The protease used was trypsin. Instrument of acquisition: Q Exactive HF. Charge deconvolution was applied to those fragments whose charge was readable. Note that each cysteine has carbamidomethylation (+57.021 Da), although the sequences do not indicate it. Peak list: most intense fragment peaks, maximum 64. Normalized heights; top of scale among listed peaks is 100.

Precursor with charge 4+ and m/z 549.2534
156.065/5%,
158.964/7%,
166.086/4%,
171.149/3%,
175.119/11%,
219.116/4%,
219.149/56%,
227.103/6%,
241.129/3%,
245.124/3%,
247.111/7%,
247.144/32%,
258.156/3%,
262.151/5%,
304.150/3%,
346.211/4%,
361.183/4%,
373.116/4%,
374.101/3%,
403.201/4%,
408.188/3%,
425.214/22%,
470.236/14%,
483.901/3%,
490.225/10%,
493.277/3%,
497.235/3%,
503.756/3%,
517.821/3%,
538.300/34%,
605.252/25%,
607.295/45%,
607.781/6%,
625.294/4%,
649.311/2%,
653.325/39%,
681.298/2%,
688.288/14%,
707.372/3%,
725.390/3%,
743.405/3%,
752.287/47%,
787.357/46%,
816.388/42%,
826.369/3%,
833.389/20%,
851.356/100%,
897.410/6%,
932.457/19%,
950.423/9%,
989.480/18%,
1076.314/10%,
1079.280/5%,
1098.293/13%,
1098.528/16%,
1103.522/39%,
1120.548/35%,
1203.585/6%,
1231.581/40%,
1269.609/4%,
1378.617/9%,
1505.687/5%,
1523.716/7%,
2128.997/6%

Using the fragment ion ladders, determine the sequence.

With m/z 549.2534 and charge 4+, the precursor has a neutral mass of 2192.984 Da.

From the C-terminus, the y series, with water plus one proton (19.018) as its origin:
y1 175.119: +156.101 = R
y2 262.151: +87.032 = S
y3 425.214: +163.063 = Y
y4 538.300: +113.086 = L/I
y5 653.325: +115.025 = D
y6 816.388: +163.063 = Y
From the final y ion to the whole peptide (MH+): 1377.60 = a gap (residues unknown)

b ions in order from the N-terminus, measured from a proton (1.007):
b2 258.156: +257.149 = perhaps E + K, or R + T (order unknown)
b4 470.236: +212.080 = perhaps D + P (order unknown)
b5 607.295: +137.059 = H
b7 833.389: +226.094 = perhaps E + P (order unknown)
b8 932.457: +99.068 = V
b9 989.480: +57.023 = G
b10 1103.522: +114.042 = N
b11 1231.581: +128.059 = Q
b12 1378.617: +147.036 = M(+15.99)

That gives [257.149 Da][212.080 Da]H[226.094 Da]VGNQM(+15.99)YDLYSR; these steps do not settle the rest. L = Leu or Ile.

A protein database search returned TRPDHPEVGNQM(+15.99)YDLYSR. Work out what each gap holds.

257.149 Da is TR, whose residues add up to 257.149.
212.080 Da is PD, whose residues add up to 212.080.
226.094 Da is PE, whose residues add up to 226.095.
Whole peptide: calculated 2192.991 Da, measured 2192.984.

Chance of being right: 99%
Peak assignments: b5 = 607.295, y6 = 816.388, b11 = 1231.581, b10 = 1103.522, y5 = 653.325, y4 = 538.300, y3 = 425.214, b7 = 833.389, b8 = 932.457, b9 = 989.480, b4 = 470.236, y1 = 175.119, b12 = 1378.617, y13-CH4SO = 1523.716, a11 = 1203.585, b11-NH3 2+ = 607.781, internal-PE = 227.103, y2 = 262.151, internal-PEVGNQ = 625.294, y3-NH3 = 408.188, b5 2+ = 304.150, b2-NH3 = 241.129, internal-PEVGN = 497.235, b2 = 258.156, y2-NH3 = 245.124